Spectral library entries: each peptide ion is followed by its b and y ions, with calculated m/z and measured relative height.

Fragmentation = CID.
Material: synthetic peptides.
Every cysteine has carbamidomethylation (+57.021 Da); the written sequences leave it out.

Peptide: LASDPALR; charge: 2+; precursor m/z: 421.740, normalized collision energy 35
  175.119, 10 "y1"
  185.128, 340 "b2"
  228.650, 40 "y4^2+"
  272.160, 40 "b3"
  329.680, 10 "y6^2+"
  387.187, 180 "b4"
  456.293, 320 "y4"
  571.320, 80 "y5"
  658.352, 999 "y6"
  668.361, 20 "b7"
  729.389, 80 "y7"

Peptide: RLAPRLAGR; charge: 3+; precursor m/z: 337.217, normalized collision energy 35
  116.574, 19 "y2^2+"
  175.119, 111 "y1"
  208.634, 37 "y4^2+"
  232.140, 148 "y2"
  270.192, 92 "b2"
  286.685, 19 "y5^2+"
  297.695, 444 "b5^2+"
  303.178, 444 "y3"
  341.230, 222 "b3"
  354.237, 37 "b6^2+"
  370.730, 407 "y7^2+"
  389.756, 166 "b7^2+"
  416.262, 537 "y4"
  418.267, 351 "b8^2+"
  427.272, 999 "y8^2+"
  438.282, 37 "b4"

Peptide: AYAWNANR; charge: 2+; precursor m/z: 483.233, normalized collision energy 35
  175.119, 20 "y1"
  235.108, 400 "b2"
  289.162, 90 "y2"
  306.145, 230 "b3"
  330.664, 20 "y5^2+"
  360.199, 120 "y3"
  366.183, 130 "y6^2+"
  447.714, 100 "y7^2+"
  474.242, 609 "y4"
  492.224, 60 "b4"
  606.267, 60 "b5"
  660.321, 539 "y5"
  677.304, 30 "b6"
  731.358, 999 "y6"
  791.347, 10 "b7"

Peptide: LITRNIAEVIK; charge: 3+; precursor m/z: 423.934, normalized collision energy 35
  227.175, 120 "b2"
  356.229, 40 "b6^2+"
  391.748, 30 "b7^2+"
  471.790, 10 "y8^2+"
  488.308, 60 "y4"
  522.314, 999 "y9^2+"
  559.345, 110 "y5"
  578.856, 150 "y10^2+"
  598.367, 20 "b5"

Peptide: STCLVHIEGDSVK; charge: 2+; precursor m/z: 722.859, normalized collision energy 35
  246.181, 30 "y2"
  333.213, 160 "y3"
  349.118, 70 "b3"
  374.198, 10 "y7^2+"
  442.727, 30 "y8^2+"
  448.240, 20 "y4"
  462.202, 130 "b4"
  470.731, 10 "b8^2+"
  492.261, 20 "y9^2+"
  505.262, 190 "y5"
  548.803, 20 "y10^2+"
  561.270, 70 "b5"
  628.819, 340 "y11^2+"
  634.304, 280 "y6"
  679.343, 40 "y12^2+"
  698.329, 220 "b6"
  747.388, 280 "y7"
  811.413, 200 "b7"
  884.447, 999 "y8"
  940.456, 160 "b8"
  983.516, 370 "y9"
  997.477, 20 "b9"
  1096.600, 110 "y10"
  1112.504, 240 "b10"
  1199.536, 40 "b11"
  1256.630, 40 "y11"
  1298.604, 50 "b12"

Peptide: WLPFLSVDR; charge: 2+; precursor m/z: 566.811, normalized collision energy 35
  300.171, 360 "b2"
  389.214, 20 "y3"
  417.229, 689 "y7^2+"
  476.246, 70 "y4"
  544.292, 30 "b4"
  589.330, 40 "y5"
  657.376, 50 "b5"
  736.399, 30 "y6"
  833.452, 999 "y7"

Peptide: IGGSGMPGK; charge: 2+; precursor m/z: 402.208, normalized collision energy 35
  147.113, 20 "y1"
  171.113, 290 "b2"
  204.134, 40 "y2"
  228.134, 50 "b3"
  301.187, 480 "y3"
  315.166, 80 "b4"
  317.155, 20 "y7^2+"
  345.666, 70 "y8^2+"
  372.188, 20 "b5"
  432.228, 40 "y4"
  489.249, 220 "y5"
  503.228, 240 "b6"
  576.281, 110 "y6"
  600.281, 20 "b7"
  633.302, 919 "y7"
  657.302, 10 "b8"
  690.324, 999 "y8"

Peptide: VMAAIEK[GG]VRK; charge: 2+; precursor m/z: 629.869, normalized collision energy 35
  231.116, 160 "b2"
  302.153, 190 "b3"
  303.214, 150 "y2"
  373.190, 170 "b4"
  387.235, 110 "y5^2+"
  402.282, 110 "y3"
  429.231, 10 "b7^2+"
  443.777, 150 "y6^2+"
  479.296, 320 "y7^2+"
  486.274, 90 "b5"
  514.814, 999 "y8^2+"
  556.816, 260 "b9^2+"
  580.334, 500 "y9^2+"
  615.317, 40 "b6"
  644.420, 300 "y4"
  773.463, 849 "y5"
  857.455, 60 "b7"
  886.547, 440 "y6"
  956.523, 60 "b8"
  957.584, 240 "y7"
  1028.621, 390 "y8"
  1112.625, 110 "b9"
  1159.662, 10 "y9"

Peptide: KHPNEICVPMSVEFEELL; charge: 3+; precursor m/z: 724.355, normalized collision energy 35
  245.186, 40 "y2"
  360.195, 13 "b6^2+"
  440.211, 120 "b7^2+"
  489.745, 999 "b8^2+"
  538.271, 53 "b9^2+"
  603.792, 80 "b10^2+"
  606.299, 27 "b5"
  647.308, 67 "b11^2+"
  650.340, 93 "y5"
  696.842, 133 "b12^2+"
  761.363, 107 "b13^2+"
  779.382, 53 "y6"
  834.897, 67 "b14^2+"
  878.451, 27 "y7"
  879.414, 40 "b7"
  899.419, 226 "b15^2+"
  963.940, 959 "b16^2+"
  978.483, 53 "b8"
  1020.482, 746 "b17^2+"
  1193.576, 426 "y10"
  1292.644, 27 "y11"
  1293.608, 13 "b11"